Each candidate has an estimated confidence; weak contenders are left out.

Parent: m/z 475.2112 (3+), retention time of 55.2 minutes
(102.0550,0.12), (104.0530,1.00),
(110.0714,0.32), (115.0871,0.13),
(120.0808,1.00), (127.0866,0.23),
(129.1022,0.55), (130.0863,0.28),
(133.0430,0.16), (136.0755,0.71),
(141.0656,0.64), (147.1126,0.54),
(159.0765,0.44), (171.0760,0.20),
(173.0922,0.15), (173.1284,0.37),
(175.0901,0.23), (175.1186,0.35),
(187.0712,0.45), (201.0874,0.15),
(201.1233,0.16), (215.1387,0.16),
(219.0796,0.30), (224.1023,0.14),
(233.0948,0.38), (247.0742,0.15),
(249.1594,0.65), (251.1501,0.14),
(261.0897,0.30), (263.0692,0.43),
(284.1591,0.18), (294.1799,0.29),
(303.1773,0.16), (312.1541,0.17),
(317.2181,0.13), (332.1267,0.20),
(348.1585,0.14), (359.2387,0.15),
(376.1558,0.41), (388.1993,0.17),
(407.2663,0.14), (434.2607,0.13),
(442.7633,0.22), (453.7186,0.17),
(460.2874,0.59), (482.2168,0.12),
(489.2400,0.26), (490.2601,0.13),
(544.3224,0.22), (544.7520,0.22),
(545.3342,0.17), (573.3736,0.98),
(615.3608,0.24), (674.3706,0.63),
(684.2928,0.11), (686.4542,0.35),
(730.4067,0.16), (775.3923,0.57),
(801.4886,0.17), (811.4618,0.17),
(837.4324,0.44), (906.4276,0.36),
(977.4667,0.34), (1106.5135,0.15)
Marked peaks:
m/z 102.06: immonium E
m/z 104.05: immonium M
m/z 110.07: immonium H
m/z 120.08: immonium F
m/z 129.10: y1-H2O
m/z 130.09: y1-NH3
m/z 133.04: immonium C(cam)
m/z 147.11: y1
m/z 159.08: a2
m/z 187.07: b2
m/z 294.18: y2
m/z 332.13: int. MEA
m/z 388.20: y6 2+
m/z 407.27: y3
m/z 453.72: y7 2+
m/z 482.22: int. C[Carbamidomethyl]AHL
m/z 489.24: y8 2+
m/z 544.32: y4
m/z 544.75: y9-H2O 2+
m/z 615.36: y5
m/z 775.39: y6
m/z 906.43: y7
m/z 977.47: y8
m/z 1106.51: y9
Putative peptide: ADMEAMC[Carbamidomethyl]AHLFK (confident)
Modified residues: carbamidomethylation on C7; Formula: C60H94N16O18S3; Precursor error: +1.7 ppm; Share of listed intensity explained: 42%; Bonds covered: 10 of 11; Observed mass: 1422.612 Da; Residues whose order the peaks leave open: A1-D2

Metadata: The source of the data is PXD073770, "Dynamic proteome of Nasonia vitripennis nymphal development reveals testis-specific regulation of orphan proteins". Species: Nasonia vitripennis. Protein cleavage by trypsin. Instrument: Q Exactive HF.